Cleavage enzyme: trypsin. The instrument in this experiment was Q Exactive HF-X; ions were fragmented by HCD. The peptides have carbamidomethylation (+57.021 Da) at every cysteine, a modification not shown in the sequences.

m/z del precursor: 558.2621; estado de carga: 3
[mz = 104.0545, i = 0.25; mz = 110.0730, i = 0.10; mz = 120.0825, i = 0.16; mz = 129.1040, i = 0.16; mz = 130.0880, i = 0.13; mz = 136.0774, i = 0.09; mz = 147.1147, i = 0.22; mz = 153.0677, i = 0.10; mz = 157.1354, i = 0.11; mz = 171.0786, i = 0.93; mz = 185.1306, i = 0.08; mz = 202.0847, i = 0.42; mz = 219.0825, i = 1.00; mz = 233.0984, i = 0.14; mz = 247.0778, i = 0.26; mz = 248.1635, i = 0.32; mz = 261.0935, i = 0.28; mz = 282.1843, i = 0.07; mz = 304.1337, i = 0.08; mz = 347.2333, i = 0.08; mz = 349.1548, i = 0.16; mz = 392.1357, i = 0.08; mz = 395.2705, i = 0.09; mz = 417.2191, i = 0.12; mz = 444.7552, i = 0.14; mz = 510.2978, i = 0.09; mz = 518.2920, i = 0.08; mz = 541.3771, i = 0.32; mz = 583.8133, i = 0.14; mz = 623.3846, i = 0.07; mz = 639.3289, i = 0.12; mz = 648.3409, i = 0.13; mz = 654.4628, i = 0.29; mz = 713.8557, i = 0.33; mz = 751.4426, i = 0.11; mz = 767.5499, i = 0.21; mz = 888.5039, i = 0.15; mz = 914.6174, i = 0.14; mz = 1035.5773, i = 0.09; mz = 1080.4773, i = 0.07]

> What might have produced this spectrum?
DMMEMFHQLYVTK
Assignment confidence: 99%

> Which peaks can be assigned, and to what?
imm. M = 104.0545, imm. H = 110.0730, imm. F = 120.0825, y1-H2O = 129.1040, y1-NH3 = 130.0880, imm. Y = 136.0774, y1 = 147.1147, a2 = 219.0825, ME-CO internal = 233.0984, b2 = 247.0778, y2 = 248.1635, ME internal = 261.0935, y3 = 347.2333, MME internal = 392.1357, y7++ = 444.7552, y4 = 510.2978, y8++ = 518.2920, y9++ = 583.8133, y5 = 623.3846, y10-H2O++ = 639.3289, y10++ = 648.3409, y11++ = 713.8557, y6 = 751.4426, y7 = 888.5039, y8 = 1035.5773

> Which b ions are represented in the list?
b2.

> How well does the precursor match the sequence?
Computed m/z 558.2559, giving +11.1 ppm error.